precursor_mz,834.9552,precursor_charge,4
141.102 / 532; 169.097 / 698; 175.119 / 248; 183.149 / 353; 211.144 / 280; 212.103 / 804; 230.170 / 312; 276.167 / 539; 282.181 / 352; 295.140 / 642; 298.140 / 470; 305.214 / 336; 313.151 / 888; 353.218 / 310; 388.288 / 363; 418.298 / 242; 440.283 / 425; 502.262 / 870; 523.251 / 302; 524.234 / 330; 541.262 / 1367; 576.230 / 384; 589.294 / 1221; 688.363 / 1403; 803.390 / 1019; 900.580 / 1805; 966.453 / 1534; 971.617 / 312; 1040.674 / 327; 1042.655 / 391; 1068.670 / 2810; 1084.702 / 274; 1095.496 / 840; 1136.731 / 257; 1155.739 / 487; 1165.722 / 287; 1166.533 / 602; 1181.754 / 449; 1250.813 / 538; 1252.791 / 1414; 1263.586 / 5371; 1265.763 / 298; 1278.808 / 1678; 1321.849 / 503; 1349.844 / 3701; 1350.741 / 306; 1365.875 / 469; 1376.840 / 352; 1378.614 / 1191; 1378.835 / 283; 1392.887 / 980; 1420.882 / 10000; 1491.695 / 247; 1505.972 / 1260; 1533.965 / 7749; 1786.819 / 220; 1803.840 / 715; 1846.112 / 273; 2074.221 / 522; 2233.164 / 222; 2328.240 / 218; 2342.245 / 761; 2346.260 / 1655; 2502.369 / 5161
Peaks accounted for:
ion	m/z
int PA-CO	141.102
int PA	169.097
y1+	175.119
int PL-CO	183.149
int PL	211.144
int PN	212.103
y2+	276.167
int APL	282.181
int PNT-H2O	295.140
int PAE	298.140
tag ion	305.214
int PNT	313.151
int APLA	353.218
a1+	440.283
y4+	502.262
int PNTLD	541.262
int PAEYD	576.230
y5+	589.294
y6+	688.363
y7+	803.390
b2+	900.580
y8+	966.453
a4+	1040.674
b4+	1068.670
y9+	1095.496
b5+	1165.722
y10+	1166.533
a6+	1250.813
y11+	1263.586
b6+	1278.808
a7+	1321.849
b7+	1349.844
y12+	1378.614
a8+	1392.887
b8+	1420.882
y13+	1491.695
a9+	1505.972
b9+	1533.965
y16-NH3+	1786.819
y16+	1803.840
b12+	1846.112
b14+	2074.221
Putative IDs:
1) (+304.21)-YK(+304.21)PAPLAALPNTLDPAEYDVSPETR | 99%
Explained intensity: 79%
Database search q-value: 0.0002
Measured neutral mass: 3335.792 Da

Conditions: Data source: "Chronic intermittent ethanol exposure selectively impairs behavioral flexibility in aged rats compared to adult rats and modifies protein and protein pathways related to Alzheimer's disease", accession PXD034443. The sample was obtained from Rattus norvegicus. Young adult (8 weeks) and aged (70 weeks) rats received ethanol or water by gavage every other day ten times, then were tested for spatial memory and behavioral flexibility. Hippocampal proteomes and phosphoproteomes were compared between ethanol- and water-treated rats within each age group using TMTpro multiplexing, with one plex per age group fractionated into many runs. Conditions of this sample: material: hippocampus; time: young adult (8 weeks old at start); tmt mix: ethanol gavage and water gavage rats; fraction: 10. Peptides were generated by digestion with trypsin. Acquisition instrument: Q Exactive HF.